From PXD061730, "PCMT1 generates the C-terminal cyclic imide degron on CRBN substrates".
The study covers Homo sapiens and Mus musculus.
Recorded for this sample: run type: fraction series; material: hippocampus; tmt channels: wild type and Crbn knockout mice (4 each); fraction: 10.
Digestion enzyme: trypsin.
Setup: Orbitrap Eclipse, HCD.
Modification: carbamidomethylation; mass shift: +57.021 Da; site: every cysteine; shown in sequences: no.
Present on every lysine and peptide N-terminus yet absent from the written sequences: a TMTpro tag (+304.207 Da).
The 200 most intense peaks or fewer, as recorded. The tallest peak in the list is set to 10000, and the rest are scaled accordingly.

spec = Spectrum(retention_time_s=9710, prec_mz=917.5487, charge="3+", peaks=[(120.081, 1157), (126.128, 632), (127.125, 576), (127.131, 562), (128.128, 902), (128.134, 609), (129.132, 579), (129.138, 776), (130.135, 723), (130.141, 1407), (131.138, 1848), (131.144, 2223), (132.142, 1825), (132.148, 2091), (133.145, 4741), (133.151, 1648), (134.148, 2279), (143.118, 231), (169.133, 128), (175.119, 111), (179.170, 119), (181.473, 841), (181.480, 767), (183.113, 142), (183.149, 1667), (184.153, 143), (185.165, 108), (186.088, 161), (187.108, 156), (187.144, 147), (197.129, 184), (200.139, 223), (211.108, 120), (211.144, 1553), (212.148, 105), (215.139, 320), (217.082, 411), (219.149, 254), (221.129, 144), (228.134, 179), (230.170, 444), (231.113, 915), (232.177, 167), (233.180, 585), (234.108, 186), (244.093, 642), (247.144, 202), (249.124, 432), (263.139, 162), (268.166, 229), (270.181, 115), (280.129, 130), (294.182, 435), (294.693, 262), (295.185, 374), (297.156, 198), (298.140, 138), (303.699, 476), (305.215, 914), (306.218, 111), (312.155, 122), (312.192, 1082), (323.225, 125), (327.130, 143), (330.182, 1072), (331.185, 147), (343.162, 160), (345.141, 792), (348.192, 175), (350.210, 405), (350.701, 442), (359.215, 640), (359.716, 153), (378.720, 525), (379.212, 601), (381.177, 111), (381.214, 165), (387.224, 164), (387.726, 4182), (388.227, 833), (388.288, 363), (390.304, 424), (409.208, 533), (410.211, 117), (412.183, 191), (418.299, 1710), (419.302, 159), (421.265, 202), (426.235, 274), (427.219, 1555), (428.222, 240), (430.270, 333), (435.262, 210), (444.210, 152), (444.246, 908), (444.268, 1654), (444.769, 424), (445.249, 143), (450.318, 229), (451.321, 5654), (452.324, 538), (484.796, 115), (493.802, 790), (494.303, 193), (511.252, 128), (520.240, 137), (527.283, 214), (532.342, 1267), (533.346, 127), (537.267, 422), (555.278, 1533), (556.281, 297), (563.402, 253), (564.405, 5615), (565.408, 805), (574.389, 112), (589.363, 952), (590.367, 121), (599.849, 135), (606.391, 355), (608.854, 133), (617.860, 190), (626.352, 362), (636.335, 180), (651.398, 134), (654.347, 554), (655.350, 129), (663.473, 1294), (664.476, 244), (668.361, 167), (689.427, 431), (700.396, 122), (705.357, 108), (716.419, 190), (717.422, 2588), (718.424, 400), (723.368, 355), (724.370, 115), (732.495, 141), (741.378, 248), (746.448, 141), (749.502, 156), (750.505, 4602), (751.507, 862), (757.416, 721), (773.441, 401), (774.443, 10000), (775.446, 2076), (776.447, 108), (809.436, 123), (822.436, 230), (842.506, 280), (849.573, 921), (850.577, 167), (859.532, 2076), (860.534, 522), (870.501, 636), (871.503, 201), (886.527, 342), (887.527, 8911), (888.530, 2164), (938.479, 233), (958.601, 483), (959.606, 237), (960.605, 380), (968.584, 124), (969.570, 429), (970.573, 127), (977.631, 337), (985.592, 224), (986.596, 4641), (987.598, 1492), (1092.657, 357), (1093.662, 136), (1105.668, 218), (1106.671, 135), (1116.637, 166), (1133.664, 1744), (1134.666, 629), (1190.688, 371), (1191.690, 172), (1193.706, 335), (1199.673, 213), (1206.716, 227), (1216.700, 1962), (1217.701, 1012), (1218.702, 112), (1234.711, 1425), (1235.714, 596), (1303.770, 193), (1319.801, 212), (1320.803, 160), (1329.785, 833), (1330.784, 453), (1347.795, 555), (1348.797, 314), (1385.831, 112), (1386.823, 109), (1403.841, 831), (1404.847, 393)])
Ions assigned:
- y1, 451.321
- y2, 564.405
- y3, 663.473
- y4, 750.505
- y5, 849.573
- y6, 977.631
- y7, 1092.657
- y8, 1193.706
- y10, 1403.841
- b1, 418.299
- b2, 532.342
- b3, 589.363
- b4, 717.422
- b5, 774.443
- b6, 887.527
- b7, 986.596
- b8, 1133.664
- b9, 1234.711
- b10, 1347.795
- y4-H2O, 732.495
- y6-NH3, 960.605
- y10-H2O, 1385.831
- b4-NH3, 700.396
- b5-NH3, 757.416
- b6-NH3, 870.501
- b7-H2O, 968.584
- b7-NH3, 969.570
- b8-NH3, 1116.637
- b9-H2O, 1216.700
- b10-H2O, 1329.785
- a1, 390.304
- a4, 689.427
- a5, 746.448
- a6, 859.532
- a7, 958.601
- a8, 1105.668
- a9, 1206.716
- a10, 1319.801
- int. LP-CO, 183.149
- int. GQ, 186.088
- int. VS, 187.108
- int. TL-CO, 187.144
- int. TL-H2O, 197.129
- int. QV-CO, 200.139
- int. LP, 211.144
- int. TL, 215.139
- int. TD, 217.082
- int. VF-CO, 219.149
- int. FT-CO, 221.129
- int. QV, 228.134
- int. FT-H2O, 231.113
- int. DQ, 244.093
- int. VF, 247.144
- int. FT, 249.124
- int. GLV, 270.181
- int. TLP-H2O, 294.182
- int. TLP, 312.192
- int. TDQ-H2O, 327.130
- int. VFT-H2O, 330.182
- int. DQV, 343.162
- int. TDQ, 345.141
- int. VFT, 348.192
- int. PLTD, 427.219
- int. TDQV, 444.210
- int. PLTDQ, 555.278
- int. PLTDQV, 654.347
- F immonium, 120.081
- cleaved tag, 305.215
- reporter ion, 126.128
- reporter ion, 127.125
- reporter ion, 127.131
- reporter ion, 128.128
- reporter ion, 128.134
- reporter ion, 129.132
- reporter ion, 129.138
- reporter ion, 130.135
- reporter ion, 130.141
- reporter ion, 131.138
- reporter ion, 131.144
- reporter ion, 132.142
- reporter ion, 132.148
- reporter ion, 133.145
- reporter ion, 133.151
- reporter ion, 134.148
- int. LP-CO 13C, 184.153
- int. LP 13C, 212.148
- cleaved tag 13C, 306.218
- int. VFT-H2O 13C, 331.185
- b1 13C, 419.302
- int. PLTD 13C, 428.222
- y1 13C, 452.324
- b2 13C, 533.346
- int. PLTDQ 13C, 556.281
- y2 13C, 565.408
- b3 13C, 590.367
- int. PLTDQV 13C, 655.350
- y3 13C, 664.476
- b4 13C, 718.424
- y4 13C, 751.507
- b5 13C, 775.446
- b5 13C2, 776.447
- y5 13C, 850.577
- a6 13C, 860.534
- b6-NH3 13C, 871.503
- b6 13C, 888.530
- a7 13C, 959.606
- b7-NH3 13C, 970.573
- b7 13C, 987.598
- y7 13C, 1093.662
- a8 13C, 1106.671
- b8 13C, 1134.666
- b9-H2O 13C, 1217.701
- b9-H2O 13C2, 1218.702
- b9 13C, 1235.714
- a10 13C, 1320.803
- b10-H2O 13C, 1330.784
- b10 13C, 1348.797
- y10-H2O 13C, 1386.823
- y10 13C, 1404.847
Putative peptide: LNGQGLVFTLPLTDQVSVIK
Est. probability: 0.99
Modified residues: only the fixed ones; Molecular formula: C114[13C]14H214N26[15N]4O35; Calculated mass: 2749.6239 Da; Intensity explained: 81%; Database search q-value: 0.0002; Measured neutral mass: 2749.624 Da